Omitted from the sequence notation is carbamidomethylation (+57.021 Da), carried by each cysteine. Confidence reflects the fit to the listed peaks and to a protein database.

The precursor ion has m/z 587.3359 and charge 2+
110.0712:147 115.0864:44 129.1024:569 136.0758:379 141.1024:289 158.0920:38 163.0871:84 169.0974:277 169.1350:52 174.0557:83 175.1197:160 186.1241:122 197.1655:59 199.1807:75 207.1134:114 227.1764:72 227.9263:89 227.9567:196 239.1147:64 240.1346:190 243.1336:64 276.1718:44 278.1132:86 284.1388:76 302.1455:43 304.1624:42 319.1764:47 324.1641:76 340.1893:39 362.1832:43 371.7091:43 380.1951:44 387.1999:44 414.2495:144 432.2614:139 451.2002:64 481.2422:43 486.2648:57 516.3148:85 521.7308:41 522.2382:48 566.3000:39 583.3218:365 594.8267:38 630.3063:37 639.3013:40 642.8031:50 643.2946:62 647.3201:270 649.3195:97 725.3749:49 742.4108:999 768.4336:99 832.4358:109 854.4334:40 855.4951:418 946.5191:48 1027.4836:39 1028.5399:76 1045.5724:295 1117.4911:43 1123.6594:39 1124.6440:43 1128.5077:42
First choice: KW[Trp->Kynurenin]LPELVER
Est. probability: 90%
Formula: C54H88N14O15; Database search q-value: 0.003; Residues whose order the peaks leave open: P4-E5, L6-V7
Ion assignments:
110.0712 147 none
115.0864 44 none
129.1024 569 none
136.0758 379 none
141.1024 289 none
158.0920 38 y1-NH3+
163.0871 84 none
169.0974 277 none
169.1350 52 none
174.0557 83 none
175.1197 160 y1+
186.1241 122 none
197.1655 59 none
199.1807 75 none
207.1134 114 none
227.1764 72 none
227.9263 89 none
227.9567 196 none
239.1147 64 none
240.1346 190 none
243.1336 64 none
276.1718 44 none
278.1132 86 none
284.1388 76 none
302.1455 43 none
304.1624 42 y2+
319.1764 47 b2+
324.1641 76 none
340.1893 39 int. LPE
362.1832 43 none
371.7091 43 y6++
380.1951 44 none
387.1999 44 none
414.2495 144 b3-H2O+
432.2614 139 b3+
451.2002 64 none
481.2422 43 none
486.2648 57 none
516.3148 85 y4+
521.7308 41 none
522.2382 48 none
566.3000 39 none
583.3218 365 none
594.8267 38 none
630.3063 37 none
639.3013 40 none
642.8031 50 none
643.2946 62 none
647.3201 270 none
649.3195 97 none
725.3749 49 none
742.4108 999 y6+
768.4336 99 none
832.4358 109 none
854.4334 40 none
855.4951 418 y7+
946.5191 48 none
1027.4836 39 none
1028.5399 76 y8-NH3+
1045.5724 295 y8+
1117.4911 43 none
1123.6594 39 none
1124.6440 43 none
1128.5077 42 none

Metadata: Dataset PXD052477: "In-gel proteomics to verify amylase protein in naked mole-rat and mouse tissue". The study covers Mus musculus and Heterocephalus glaber. Sample conditions: extract: in-gel tryptic digest. The peptides result from digestion with trypsin. Fragmentation by HCD; spectra measured on Orbitrap Exploris 480.